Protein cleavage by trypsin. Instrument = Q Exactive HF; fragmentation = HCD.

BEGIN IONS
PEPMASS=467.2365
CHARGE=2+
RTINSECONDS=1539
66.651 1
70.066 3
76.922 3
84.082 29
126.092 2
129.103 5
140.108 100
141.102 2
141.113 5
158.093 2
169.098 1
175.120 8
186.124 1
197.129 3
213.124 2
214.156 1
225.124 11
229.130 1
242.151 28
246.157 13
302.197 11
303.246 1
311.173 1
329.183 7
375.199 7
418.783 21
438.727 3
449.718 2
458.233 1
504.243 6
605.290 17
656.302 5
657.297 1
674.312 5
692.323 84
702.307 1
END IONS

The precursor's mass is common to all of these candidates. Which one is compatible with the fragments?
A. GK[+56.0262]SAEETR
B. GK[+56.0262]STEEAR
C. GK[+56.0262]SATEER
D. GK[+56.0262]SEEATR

GK[+56.0262]STEEAR, listed as B.

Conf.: probable, 90%
Fragment matches: 158.093 = y1-NH3, 175.120 = y1, 214.156 = a2, 225.124 = b2-NH3, 229.130 = y2-NH3, 242.151 = b2, 246.157 = y2, 311.173 = b3-H2O, 329.183 = b3, 375.199 = y3, 438.727 = y7(2+), 458.233 = prec-H2O(2+), 504.243 = y4, 605.290 = y5, 674.312 = y6-H2O, 692.323 = y6